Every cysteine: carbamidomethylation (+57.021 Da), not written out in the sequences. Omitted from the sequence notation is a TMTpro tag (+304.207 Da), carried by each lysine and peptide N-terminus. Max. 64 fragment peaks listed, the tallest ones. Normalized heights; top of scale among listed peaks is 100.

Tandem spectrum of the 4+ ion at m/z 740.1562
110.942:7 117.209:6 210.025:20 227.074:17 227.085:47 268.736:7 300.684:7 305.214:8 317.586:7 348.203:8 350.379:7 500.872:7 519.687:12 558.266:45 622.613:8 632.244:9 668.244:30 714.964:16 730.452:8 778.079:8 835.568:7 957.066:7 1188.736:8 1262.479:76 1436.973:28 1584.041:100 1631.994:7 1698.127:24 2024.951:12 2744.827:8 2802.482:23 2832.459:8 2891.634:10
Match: KKPGIFIPSCDEDGYYR, 0.60
Assigned peaks:
558.27: y(4)
1436.97: b(5)
1584.04: b(6)
305.21: whole tag

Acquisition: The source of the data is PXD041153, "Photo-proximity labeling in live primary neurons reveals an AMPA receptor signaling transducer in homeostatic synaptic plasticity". Organism of origin: Rattus norvegicus. Conditions of this sample: material: primary neurons. Protease for the digest: trypsin. Acquired on Orbitrap Exploris 480. Peaks come from MaxQuant's processed lists, in which most multiply charged fragments are given as 1+.